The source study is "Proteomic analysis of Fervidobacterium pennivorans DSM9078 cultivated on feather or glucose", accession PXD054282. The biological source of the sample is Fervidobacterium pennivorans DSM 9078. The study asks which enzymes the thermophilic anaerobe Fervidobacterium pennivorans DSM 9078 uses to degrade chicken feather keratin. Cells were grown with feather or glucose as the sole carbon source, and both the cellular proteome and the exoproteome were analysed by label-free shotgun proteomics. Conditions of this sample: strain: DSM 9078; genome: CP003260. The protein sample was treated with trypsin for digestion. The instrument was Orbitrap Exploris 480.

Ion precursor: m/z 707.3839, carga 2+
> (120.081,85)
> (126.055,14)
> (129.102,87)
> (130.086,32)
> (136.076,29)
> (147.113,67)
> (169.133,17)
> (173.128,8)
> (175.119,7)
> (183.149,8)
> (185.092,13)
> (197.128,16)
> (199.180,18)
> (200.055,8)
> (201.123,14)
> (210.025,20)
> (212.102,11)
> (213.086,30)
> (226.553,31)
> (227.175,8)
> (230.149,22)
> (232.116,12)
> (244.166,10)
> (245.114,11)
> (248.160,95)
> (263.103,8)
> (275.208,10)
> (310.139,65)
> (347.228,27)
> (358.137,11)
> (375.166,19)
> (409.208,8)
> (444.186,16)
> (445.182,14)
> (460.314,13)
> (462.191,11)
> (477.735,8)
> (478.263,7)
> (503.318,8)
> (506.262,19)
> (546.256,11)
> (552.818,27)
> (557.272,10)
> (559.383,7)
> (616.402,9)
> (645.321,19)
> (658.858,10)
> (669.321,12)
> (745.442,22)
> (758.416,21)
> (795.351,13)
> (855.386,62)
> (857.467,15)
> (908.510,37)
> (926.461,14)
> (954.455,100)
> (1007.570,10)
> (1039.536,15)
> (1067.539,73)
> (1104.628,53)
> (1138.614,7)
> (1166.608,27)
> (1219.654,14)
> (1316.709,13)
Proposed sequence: PPDPVYGEVLVTK, probability 0.99
PTMs: none | Formula: C66H104N14O20 | Precursor mass error: -1.3 ppm | Intensity explained: 72% | Bond coverage: 11 of 12 | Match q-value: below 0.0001 | Protein: Small ribosomal subunit protein uS7 (rpsG, H9UDA1) | Protein positions: 12-24 | Termini: one end was not made by the enzyme
Matched peaks: y1 +K at 147.113, y2 +T at 248.160, y3 +V at 347.228, y4 +L at 460.314, y5 +V at 559.383, y7 +GE at 745.442, y8 +Y at 908.510, y9 +V at 1007.570, y10 +P at 1104.628, y10²⁺ at 552.818, y11 +D at 1219.654, y12 +P at 1316.709, y12²⁺ at 658.858, b3 +PPD at 310.139, b5 +PV at 506.262, b6 +Y at 669.321, b8 +GE at 855.386, b9 +V at 954.455, b10 +L at 1067.539, b11 +V at 1166.608, y1-H2O at 129.102, y1-NH3 at 130.086, y2-H2O at 230.149, a5 at 478.263, a9 at 926.461, a11 at 1138.614, PV-CO internal at 169.133, VT-CO internal at 173.128, PD-CO internal at 185.092, PV internal at 197.128, VT internal at 201.123, PD internal at 213.086, PDPV internal at 409.208, PVYGE internal at 546.256, PVYGEV internal at 645.321, imm. Y at 136.076